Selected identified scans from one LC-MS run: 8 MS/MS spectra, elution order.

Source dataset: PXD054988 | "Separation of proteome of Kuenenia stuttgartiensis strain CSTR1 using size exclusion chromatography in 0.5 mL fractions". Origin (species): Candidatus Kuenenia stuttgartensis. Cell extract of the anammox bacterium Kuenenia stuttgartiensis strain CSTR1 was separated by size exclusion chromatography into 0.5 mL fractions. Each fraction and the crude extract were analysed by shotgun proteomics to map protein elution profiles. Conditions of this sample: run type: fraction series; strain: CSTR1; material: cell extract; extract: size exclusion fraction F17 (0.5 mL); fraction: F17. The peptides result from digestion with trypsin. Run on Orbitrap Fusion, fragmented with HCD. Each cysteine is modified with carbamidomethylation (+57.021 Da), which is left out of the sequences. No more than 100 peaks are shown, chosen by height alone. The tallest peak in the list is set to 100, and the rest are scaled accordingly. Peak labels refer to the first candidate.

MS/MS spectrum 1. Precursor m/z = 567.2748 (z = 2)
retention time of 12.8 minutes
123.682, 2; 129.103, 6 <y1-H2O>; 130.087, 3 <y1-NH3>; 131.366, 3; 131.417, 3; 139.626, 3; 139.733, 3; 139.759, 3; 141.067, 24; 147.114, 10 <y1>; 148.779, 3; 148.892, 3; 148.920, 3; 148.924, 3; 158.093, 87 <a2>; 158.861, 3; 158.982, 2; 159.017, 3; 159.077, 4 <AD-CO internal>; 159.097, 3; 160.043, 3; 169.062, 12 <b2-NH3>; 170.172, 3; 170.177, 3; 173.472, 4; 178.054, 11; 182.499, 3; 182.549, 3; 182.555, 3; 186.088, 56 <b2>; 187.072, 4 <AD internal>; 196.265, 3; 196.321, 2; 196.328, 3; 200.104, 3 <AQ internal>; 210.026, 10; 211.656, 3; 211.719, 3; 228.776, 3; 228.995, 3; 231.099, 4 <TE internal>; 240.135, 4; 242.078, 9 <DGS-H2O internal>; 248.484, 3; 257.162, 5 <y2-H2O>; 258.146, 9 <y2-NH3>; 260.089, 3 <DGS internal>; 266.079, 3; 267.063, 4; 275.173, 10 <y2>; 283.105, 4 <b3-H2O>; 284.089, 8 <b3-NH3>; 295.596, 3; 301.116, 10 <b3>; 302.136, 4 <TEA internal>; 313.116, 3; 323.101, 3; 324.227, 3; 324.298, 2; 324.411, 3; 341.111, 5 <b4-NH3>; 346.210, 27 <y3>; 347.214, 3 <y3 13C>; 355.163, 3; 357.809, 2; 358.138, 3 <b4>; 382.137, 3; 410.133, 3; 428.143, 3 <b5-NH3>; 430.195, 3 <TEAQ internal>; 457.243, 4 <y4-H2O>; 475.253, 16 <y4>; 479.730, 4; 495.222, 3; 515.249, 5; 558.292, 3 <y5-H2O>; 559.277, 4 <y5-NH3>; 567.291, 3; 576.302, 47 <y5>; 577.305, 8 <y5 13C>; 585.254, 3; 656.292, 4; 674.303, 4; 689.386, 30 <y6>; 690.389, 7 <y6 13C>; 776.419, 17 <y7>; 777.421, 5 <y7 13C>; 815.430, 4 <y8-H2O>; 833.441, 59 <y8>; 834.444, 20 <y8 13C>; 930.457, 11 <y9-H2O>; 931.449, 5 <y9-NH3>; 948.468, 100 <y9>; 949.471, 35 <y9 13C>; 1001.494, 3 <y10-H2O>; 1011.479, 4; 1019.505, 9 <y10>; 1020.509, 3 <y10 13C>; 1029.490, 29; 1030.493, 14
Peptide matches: {"NADGSLTEAQK": "almost certain"}
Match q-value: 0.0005

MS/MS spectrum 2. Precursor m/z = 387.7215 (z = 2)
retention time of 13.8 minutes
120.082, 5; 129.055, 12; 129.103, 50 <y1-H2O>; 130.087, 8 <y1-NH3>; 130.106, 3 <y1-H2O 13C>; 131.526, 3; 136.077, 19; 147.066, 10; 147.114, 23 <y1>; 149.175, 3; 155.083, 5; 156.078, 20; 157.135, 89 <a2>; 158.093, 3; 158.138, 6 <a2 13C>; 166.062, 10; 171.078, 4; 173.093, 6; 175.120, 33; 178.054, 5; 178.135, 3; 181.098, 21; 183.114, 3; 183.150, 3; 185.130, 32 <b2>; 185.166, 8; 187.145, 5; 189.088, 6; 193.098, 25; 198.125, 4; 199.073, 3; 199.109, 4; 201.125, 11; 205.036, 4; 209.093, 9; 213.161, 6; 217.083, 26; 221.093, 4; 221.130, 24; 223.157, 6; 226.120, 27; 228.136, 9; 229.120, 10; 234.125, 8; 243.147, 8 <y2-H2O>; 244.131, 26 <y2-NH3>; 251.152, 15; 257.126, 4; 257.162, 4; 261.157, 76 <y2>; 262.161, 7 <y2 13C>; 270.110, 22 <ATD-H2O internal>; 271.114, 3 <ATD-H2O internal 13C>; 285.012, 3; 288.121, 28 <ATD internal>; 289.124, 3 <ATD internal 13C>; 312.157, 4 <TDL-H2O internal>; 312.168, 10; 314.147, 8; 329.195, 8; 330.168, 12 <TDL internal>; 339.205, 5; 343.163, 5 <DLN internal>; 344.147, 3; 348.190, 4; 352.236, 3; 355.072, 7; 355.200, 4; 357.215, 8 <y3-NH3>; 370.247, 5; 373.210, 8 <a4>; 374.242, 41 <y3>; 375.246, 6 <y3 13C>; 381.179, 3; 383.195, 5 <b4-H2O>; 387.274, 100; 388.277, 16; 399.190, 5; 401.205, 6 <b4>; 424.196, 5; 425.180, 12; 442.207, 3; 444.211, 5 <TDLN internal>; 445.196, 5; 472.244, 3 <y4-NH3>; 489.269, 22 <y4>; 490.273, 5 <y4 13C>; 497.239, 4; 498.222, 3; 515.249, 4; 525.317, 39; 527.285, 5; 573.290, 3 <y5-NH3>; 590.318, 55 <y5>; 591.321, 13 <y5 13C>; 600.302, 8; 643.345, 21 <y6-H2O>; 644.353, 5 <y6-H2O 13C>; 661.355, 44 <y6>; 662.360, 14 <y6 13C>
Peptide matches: {"LATDLNK": "almost certain"}
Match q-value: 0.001

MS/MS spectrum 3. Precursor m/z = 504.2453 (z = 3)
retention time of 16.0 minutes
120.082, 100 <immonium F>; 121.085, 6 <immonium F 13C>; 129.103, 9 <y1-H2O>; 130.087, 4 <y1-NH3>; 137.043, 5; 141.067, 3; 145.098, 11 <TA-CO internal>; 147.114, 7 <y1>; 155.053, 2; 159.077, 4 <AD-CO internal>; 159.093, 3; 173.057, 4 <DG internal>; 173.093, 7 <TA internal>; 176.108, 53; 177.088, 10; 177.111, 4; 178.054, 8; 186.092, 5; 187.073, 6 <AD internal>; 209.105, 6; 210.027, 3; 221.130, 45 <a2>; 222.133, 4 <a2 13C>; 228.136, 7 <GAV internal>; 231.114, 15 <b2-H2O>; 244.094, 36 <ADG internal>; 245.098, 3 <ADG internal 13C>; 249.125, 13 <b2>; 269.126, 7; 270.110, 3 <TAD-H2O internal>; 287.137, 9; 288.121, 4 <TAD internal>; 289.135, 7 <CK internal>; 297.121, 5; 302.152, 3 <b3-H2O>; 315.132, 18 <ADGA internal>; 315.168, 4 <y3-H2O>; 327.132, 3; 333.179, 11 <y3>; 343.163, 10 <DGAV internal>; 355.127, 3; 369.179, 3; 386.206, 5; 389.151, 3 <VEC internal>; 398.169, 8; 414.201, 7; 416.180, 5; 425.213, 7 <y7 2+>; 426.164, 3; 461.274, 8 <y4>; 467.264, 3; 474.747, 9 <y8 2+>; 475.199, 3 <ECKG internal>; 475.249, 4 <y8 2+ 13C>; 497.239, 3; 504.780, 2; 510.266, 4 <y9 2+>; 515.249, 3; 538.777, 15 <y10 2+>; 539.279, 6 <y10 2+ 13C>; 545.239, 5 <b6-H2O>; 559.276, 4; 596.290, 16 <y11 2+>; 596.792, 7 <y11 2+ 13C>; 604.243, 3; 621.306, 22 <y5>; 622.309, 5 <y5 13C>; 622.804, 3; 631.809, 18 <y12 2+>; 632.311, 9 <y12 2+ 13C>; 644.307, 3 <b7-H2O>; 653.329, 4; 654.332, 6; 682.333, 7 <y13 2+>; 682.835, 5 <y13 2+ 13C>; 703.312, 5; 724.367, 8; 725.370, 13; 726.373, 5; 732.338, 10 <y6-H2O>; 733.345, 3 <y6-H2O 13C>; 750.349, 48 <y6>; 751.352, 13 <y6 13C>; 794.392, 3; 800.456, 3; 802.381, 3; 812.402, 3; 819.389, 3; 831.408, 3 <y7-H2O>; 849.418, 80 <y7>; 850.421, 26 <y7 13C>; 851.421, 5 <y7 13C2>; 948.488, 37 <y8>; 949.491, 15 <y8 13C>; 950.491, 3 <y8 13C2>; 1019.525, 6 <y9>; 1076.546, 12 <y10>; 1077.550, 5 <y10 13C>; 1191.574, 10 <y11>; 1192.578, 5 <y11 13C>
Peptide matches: {"FTADGAVVECKGEK": "almost certain"}
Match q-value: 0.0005

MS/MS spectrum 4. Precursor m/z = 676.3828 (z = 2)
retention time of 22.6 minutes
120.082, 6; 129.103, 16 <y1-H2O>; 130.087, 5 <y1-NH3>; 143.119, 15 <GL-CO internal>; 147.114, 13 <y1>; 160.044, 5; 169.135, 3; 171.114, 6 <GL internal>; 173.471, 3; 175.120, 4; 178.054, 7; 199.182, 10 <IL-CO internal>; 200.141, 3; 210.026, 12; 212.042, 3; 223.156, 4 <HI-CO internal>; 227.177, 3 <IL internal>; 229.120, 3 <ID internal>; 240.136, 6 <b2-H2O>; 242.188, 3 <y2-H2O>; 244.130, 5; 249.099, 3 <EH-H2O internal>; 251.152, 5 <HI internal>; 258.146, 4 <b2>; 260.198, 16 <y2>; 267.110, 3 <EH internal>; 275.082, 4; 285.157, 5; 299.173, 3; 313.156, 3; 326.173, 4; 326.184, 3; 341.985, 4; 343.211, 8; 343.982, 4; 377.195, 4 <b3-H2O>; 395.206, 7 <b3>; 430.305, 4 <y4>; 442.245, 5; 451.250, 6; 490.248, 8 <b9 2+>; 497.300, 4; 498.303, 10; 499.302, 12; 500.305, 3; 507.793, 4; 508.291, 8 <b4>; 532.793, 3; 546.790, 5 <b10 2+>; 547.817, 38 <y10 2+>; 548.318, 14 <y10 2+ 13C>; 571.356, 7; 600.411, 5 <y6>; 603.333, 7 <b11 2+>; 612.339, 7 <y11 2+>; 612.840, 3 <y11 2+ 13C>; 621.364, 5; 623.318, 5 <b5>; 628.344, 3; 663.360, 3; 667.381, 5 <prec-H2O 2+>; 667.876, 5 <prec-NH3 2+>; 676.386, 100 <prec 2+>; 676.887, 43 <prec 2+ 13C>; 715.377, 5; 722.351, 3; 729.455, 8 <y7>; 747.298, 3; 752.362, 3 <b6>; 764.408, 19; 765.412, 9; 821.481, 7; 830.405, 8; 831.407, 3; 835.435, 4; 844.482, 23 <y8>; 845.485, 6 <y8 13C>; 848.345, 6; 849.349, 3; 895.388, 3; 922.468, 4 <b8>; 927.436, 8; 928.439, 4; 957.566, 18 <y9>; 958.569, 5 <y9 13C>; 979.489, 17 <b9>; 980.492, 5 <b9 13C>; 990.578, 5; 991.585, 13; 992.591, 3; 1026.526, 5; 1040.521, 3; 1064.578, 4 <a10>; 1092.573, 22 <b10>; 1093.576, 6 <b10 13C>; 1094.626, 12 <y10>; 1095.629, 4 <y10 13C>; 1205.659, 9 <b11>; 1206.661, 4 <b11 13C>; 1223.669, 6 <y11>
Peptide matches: {"KEHIDEGLGILK": "almost certain"}
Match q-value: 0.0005

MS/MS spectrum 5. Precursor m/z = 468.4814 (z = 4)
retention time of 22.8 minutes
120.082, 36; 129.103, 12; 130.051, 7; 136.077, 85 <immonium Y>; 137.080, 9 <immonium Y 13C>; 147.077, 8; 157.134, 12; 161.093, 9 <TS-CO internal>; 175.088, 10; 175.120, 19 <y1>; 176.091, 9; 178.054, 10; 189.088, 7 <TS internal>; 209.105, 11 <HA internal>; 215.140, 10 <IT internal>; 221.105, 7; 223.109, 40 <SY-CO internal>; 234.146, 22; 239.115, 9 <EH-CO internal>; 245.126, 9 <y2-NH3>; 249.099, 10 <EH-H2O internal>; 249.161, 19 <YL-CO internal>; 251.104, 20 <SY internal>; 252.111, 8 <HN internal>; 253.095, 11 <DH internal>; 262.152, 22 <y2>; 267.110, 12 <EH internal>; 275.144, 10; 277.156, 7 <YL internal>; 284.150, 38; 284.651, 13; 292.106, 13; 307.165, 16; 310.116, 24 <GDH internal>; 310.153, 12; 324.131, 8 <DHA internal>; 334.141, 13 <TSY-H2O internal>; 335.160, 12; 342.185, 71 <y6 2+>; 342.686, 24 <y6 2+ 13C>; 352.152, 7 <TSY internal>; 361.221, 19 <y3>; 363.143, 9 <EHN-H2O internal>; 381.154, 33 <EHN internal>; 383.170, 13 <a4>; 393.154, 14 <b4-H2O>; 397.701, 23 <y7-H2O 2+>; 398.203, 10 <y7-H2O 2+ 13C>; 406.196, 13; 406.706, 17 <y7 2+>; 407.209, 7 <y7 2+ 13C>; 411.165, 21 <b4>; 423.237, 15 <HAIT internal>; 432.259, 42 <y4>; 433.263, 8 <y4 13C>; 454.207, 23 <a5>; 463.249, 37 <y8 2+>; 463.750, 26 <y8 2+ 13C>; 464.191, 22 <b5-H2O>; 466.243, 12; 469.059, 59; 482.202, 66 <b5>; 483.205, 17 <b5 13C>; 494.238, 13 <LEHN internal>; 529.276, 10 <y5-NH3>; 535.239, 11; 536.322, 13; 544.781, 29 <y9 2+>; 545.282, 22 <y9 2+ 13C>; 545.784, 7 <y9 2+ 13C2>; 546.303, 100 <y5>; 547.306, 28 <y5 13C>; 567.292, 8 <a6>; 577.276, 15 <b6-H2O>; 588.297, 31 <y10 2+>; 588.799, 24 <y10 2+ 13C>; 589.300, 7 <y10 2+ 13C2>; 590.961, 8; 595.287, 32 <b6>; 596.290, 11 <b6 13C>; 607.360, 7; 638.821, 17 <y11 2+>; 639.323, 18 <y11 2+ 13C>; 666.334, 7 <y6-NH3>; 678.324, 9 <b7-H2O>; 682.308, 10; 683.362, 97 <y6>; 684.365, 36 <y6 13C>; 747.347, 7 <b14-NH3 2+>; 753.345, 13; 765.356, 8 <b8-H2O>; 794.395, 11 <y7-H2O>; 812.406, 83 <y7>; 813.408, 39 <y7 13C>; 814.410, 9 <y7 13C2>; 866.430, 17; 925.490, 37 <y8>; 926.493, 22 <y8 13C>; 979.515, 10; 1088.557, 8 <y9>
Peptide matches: {"TGDHAITSYLEHNAVSR": "almost certain"}
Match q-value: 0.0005

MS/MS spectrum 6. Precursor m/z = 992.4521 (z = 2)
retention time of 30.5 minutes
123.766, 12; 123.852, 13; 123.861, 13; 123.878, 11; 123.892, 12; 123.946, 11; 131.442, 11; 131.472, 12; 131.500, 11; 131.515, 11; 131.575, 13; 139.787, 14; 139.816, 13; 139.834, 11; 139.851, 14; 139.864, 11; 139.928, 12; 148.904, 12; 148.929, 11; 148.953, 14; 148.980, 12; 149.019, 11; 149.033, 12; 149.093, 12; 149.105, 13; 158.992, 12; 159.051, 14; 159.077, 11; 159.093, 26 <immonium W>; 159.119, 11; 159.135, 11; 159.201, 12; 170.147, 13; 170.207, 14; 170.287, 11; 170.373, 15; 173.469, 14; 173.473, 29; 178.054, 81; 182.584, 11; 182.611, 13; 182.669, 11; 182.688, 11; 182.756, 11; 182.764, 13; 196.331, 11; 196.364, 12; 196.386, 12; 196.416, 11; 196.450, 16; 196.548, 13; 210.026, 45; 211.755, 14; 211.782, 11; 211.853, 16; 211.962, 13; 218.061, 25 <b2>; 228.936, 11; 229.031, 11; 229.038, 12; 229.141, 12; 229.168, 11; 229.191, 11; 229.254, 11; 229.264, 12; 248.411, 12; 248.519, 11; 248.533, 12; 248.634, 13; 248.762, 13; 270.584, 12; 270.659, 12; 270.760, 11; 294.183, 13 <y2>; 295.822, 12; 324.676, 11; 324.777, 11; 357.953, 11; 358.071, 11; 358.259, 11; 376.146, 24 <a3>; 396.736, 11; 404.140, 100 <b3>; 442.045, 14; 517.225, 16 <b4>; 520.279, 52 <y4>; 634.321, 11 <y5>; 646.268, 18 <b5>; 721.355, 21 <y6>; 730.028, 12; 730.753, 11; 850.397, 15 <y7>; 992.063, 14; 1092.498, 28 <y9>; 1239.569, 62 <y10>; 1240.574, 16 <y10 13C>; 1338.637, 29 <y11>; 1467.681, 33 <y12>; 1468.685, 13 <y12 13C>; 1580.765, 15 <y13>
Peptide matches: {"CGWIEVFNQESNPEFK": "almost certain"}
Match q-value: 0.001

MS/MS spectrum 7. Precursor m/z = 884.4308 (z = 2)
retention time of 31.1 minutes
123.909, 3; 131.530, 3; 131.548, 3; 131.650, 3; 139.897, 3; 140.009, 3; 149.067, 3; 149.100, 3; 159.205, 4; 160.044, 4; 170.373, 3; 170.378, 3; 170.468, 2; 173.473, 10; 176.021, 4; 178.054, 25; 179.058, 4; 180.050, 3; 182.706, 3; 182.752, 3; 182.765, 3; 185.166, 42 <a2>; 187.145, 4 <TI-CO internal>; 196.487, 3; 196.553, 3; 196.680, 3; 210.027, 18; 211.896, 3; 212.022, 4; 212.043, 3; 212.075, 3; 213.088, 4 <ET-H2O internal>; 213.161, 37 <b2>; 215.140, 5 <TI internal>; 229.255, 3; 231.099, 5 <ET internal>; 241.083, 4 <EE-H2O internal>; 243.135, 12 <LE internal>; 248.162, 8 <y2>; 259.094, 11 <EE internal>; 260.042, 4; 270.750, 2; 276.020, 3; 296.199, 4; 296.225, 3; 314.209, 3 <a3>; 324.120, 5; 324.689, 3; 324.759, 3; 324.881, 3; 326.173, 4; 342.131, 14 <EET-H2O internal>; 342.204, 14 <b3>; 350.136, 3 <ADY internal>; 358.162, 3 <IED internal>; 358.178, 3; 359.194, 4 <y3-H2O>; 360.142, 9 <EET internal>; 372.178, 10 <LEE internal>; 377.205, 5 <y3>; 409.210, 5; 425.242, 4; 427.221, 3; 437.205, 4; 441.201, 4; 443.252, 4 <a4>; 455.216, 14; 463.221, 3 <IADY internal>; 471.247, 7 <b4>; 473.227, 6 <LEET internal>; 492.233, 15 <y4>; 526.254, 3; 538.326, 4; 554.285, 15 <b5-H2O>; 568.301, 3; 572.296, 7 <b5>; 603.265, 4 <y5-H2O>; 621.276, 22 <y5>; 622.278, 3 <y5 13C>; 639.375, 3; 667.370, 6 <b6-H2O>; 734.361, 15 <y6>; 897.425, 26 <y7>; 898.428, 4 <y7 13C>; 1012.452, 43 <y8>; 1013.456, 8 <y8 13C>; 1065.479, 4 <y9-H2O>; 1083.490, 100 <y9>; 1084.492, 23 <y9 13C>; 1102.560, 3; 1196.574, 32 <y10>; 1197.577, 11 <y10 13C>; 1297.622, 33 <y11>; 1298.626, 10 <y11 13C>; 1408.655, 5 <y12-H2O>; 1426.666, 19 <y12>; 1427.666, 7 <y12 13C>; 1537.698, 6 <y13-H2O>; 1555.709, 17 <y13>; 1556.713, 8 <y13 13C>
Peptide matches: {"VLEETIADYIEDETK": "almost certain"}
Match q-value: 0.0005

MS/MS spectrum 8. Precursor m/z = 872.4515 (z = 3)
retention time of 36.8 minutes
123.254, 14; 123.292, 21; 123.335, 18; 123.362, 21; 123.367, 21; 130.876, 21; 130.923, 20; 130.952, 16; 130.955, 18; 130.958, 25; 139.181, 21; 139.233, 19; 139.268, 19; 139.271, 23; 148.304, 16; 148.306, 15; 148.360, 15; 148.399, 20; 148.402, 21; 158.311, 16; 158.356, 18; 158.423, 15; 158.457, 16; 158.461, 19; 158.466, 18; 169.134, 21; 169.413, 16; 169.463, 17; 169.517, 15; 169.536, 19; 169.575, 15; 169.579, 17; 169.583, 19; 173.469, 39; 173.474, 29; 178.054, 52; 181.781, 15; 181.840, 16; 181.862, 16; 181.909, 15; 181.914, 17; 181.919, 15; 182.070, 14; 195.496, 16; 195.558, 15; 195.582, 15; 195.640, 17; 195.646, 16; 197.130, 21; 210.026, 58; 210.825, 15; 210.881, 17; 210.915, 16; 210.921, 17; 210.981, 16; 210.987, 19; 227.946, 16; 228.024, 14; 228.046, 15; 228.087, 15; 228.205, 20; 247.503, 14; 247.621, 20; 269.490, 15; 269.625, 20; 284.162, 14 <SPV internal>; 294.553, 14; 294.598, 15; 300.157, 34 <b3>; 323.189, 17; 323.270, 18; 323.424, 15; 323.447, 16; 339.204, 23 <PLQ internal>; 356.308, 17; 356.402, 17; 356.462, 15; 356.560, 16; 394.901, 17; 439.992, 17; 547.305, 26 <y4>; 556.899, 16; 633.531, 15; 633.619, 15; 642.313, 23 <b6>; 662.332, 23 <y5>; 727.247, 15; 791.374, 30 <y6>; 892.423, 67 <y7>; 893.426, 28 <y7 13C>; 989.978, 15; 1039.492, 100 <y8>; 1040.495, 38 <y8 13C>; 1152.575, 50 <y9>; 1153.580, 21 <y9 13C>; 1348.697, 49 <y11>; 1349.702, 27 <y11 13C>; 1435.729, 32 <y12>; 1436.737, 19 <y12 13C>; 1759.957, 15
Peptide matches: {"ALDVNEPLQSISPVIFTEDMLQR": "highly likely"}
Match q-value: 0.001